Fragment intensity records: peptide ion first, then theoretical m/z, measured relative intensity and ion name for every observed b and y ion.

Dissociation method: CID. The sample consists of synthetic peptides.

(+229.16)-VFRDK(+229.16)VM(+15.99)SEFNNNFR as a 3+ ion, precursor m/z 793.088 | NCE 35
719.42	50	b8^2+
747.44	100	b4
815.91	100	y11^2+
1102.07	50	b14^2+

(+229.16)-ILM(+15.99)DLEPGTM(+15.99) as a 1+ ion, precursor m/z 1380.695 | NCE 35
421.18	2	y4
456.34	1	b2
603.37	1	b3
718.40	13	b4
831.48	10	b5
960.53	100	b6
1038.45	1	y9
1057.58	1	b7
1114.60	1	b8
1215.65	12	b9

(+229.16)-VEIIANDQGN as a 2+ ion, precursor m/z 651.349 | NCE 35
190.08	2	y2
318.14	6	y3
329.24	5	b1
433.17	17	y4
458.28	14	b2
547.21	24	y5
571.37	90	b3
618.25	62	y6
684.45	100	b4
731.33	28	y7
755.49	52	b5
844.42	7	y8
869.53	49	b6
973.46	5	y9
984.56	16	b7
1112.61	16	b8
1169.64	3	b9

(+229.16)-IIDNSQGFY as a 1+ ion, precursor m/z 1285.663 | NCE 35
456.34	12	b2
571.37	72	b3
685.41	20	b4
772.44	21	b5
900.50	41	b6
943.42	2	y8
957.52	47	b7
1104.59	100	b8

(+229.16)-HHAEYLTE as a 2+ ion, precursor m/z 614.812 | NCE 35
249.11	12	y2
352.69	14	b4^2+
362.19	3	y3
367.23	5	b1
434.22	100	b5^2+
490.76	78	b6^2+
504.29	10	b2
525.26	5	y4
541.29	45	b7^2+
575.33	10	b3
654.30	2	y5
704.37	15	b4
725.34	2	y6
862.39	3	y7
867.43	15	b5
980.52	22	b6

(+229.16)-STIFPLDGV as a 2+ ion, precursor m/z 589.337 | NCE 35
175.11	1	y2
290.13	5	y3
500.27	73	y5
531.33	37	b3
647.34	16	y6
678.40	100	b4
888.54	14	b6
1003.57	8	b7
1060.59	3	b8

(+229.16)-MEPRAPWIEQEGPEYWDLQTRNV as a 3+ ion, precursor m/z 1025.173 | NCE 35
361.21	5	b1
372.21	2	b4^2+
388.23	3	y3
407.73	2	b5^2+
489.28	5	y4
490.25	28	b2
549.29	3	b7^2+
587.31	2	b3
597.80	3	y9^2+
605.83	10	b8^2+
617.34	5	y5
670.36	21	b9^2+
710.85	7	y11^2+
730.42	72	y6
734.38	25	b10^2+
739.36	7	y12^2+
743.41	11	b4
798.91	52	b11^2+
803.88	5	y13^2+
814.44	13	b5
827.42	23	b12^2+
845.45	25	y7
867.91	5	y14^2+
875.94	7	b13^2+
911.50	13	b6
932.43	18	y15^2+
940.46	34	b14^2+
988.97	25	y16^2+
1031.53	7	y8
1082.01	3	y17^2+
1097.58	5	b7
1115.04	8	b16^2+
1130.54	5	y18^2+
1166.06	8	y19^2+
1172.55	100	b17^2+
1194.59	21	y9
1210.66	7	b8
1229.09	13	b18^2+
1244.11	3	y20^2+
1293.12	84	b19^2+
1323.63	5	y10
1339.70	8	b9
1343.64	2	b20^2+
1357.15	8	y22^2+
1420.69	11	y11
1421.69	11	b21^2+
1467.76	5	b10
1477.71	33	y12
1478.72	16	b22^2+
1596.80	3	b11
1606.75	3	y13
1653.83	5	b12
1734.81	5	y14

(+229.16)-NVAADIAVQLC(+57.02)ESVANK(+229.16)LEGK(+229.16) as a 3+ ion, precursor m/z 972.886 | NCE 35
344.21	21	b1
376.28	8	y1
433.30	30	y2
443.28	23	b2
514.32	23	b3
516.84	9	y5^2+
562.34	13	y3
573.87	12	y6^2+
585.36	17	b4
609.38	14	y7^2+
658.92	7	y8^2+
675.42	24	y4
700.38	100	b5
702.43	30	y9^2+
766.96	6	y10^2+
813.47	37	b6
846.97	21	y11^2+
884.50	53	b7
903.51	27	y12^2+
983.57	29	b8
1017.08	29	y14^2+
1032.68	9	y5
1052.60	44	y15^2+
1109.14	95	y16^2+
1111.63	19	b9
1121.62	15	b17^2+
1146.72	20	y6
1166.65	14	y17^2+
1178.16	21	b18^2+
1202.17	25	y18^2+
1217.76	39	y7
1224.71	13	b10
1237.69	60	y19^2+
1242.68	62	b19^2+
1271.19	8	b20^2+
1287.22	21	y20^2+
1316.83	8	y8
1384.75	4	b11
1403.86	11	y9
1513.79	7	b12
1532.90	8	y10
1600.82	4	b13
1692.94	10	y11
1699.89	3	b14
1770.93	3	b15
1806.02	4	y12
1934.08	3	y13

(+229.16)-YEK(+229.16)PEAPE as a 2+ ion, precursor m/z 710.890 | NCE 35
245.11	6	y2
316.15	2	y3
393.23	4	b1
488.80	5	b4^2+
522.28	15	b2
542.25	4	y5
553.32	80	b5^2+
588.84	100	b6^2+
637.36	10	b7^2+
879.53	13	b3
899.50	10	y6
1028.55	4	y7
1105.63	4	b5
1176.67	10	b6

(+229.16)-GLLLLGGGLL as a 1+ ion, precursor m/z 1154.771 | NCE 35
400.28	10	b2
513.36	46	b3
626.44	66	b4
739.53	61	b5
796.55	29	b6
853.57	25	b7
910.59	68	b8
1023.68	100	b9

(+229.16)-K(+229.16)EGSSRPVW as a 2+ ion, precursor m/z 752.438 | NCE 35
401.22	7	y3
430.77	3	b4^2+
474.28	8	b5^2+
552.33	100	b6^2+
557.32	5	y4
587.43	24	b1
600.86	8	b7^2+
644.35	14	y5
650.39	88	b8^2+
716.47	46	b2
731.38	17	y6
773.49	3	b3
788.40	46	y7
860.52	5	b4
917.45	22	y8
947.56	7	b5
1103.66	8	b6

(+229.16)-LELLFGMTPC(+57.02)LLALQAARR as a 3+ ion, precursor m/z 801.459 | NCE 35
301.18	2	y5^2+
331.22	1	y2
343.25	18	b1
357.72	2	y6^2+
393.24	1	y7^2+
449.78	4	y8^2+
472.30	34	b2
473.29	8	y4
506.32	2	y9^2+
585.38	24	b3
586.34	6	y10^2+
601.35	7	y5
634.87	18	y11^2+
685.39	14	y12^2+
698.46	49	b4
714.44	5	y6
750.91	15	y13^2+
779.42	100	y14^2+
785.47	19	y7
845.53	25	b5
852.96	51	y15^2+
898.56	8	y8
902.55	29	b6
909.50	34	y16^2+
966.04	63	y17^2+
1011.64	2	y9
1030.56	58	y18^2+
1033.60	26	b7
1114.63	72	b18^2+
1134.64	33	b8
1171.67	1	y10
1268.73	5	y11
1369.77	1	y12
1817.99	1	y16